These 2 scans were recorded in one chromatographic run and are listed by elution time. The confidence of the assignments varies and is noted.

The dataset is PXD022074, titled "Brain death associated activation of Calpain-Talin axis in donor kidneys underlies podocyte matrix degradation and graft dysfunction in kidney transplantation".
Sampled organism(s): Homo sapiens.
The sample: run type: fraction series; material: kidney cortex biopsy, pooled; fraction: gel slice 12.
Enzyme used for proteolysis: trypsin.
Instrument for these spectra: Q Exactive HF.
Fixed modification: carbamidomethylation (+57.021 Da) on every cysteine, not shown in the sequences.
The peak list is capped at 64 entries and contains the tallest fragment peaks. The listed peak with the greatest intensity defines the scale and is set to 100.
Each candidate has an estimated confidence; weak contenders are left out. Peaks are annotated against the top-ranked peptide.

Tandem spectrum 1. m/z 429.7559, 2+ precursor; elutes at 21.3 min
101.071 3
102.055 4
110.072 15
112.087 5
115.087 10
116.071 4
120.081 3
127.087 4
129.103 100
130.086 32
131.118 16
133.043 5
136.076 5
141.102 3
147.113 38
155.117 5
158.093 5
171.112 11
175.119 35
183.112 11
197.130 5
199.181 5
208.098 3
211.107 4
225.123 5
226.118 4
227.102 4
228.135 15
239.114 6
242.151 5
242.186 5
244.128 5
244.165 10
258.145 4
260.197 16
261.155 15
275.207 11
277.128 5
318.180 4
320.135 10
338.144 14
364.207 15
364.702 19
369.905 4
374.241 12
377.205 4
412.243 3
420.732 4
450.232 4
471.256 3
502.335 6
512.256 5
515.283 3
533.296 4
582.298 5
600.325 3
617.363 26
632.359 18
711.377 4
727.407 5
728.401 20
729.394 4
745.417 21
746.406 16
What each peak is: y1 (147.113) | y2 (261.155) | y3 (374.241) | y4 (502.335) | y5 (617.363) | y6 (745.417) | b2 (242.151) | y1-H2O (129.103) | y1-NH3 (130.086) | y2-NH3 (244.128) | y6-H2O (727.407) | y6-NH3 (728.401) | y6-H2O^2 (364.207) | y6-NH3^2 (364.702) | b2-NH3 (225.123) | internal DKLN (471.256) | Q immonium (101.071)
Best candidate: IQDKLNK - high, 95%
Modifications: none | Chemical formula: C37H67N11O12 | Mass error: +0.2 ppm | Cleavages seen: 6 of 6 | Order taken from the database: none

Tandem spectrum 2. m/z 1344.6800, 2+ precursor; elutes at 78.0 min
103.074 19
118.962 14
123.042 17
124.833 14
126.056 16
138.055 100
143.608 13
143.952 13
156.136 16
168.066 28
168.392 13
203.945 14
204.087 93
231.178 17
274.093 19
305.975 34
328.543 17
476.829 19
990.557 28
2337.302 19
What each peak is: -
Best candidate: unknown